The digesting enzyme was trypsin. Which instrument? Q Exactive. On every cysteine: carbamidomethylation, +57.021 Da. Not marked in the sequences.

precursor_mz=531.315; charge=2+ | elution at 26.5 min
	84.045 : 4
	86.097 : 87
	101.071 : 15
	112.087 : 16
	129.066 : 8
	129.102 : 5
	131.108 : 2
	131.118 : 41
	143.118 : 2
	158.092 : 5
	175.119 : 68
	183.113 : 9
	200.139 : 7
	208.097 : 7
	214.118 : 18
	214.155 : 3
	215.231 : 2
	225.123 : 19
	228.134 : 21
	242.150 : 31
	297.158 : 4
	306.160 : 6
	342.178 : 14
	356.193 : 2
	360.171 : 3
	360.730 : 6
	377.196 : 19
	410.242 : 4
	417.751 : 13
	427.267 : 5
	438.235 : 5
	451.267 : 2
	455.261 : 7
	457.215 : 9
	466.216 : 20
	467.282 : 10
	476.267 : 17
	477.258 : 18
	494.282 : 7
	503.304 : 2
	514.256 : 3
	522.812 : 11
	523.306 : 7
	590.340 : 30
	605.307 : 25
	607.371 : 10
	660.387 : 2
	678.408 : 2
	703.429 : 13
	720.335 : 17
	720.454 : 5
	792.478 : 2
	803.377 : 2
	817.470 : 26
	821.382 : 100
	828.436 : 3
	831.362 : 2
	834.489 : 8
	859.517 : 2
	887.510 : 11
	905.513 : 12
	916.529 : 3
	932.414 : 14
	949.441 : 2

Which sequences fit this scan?
GAVNIIYRR (0.99)

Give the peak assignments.
imm(L/I)	86.097
a2	101.071
imm(R-NH3)	112.087
b2	129.066
y1-NH3	158.092
y1	175.119
a3	200.139
int VN	214.118
b3	228.134
b4	342.178
y5++	360.730
y6++	417.751
a5	427.267
b5-NH3	438.235
b5	455.261
y7++	467.282
y3-NH3	477.258
y3	494.282
y4-NH3	590.340
y4	607.371
y5-NH3	703.429
y5	720.454
y6-NH3	817.470
y6	834.489
a8	859.517
b8	887.510
y7-NH3	916.529
Probable co-eluting peptide: LQTDEVAMR, 2+, precursor 531.77. Ions: b2 242.150, y2 306.160, y3 377.196, y4 476.267, y5 605.307, y6 720.335, y7 821.382, y8 949.441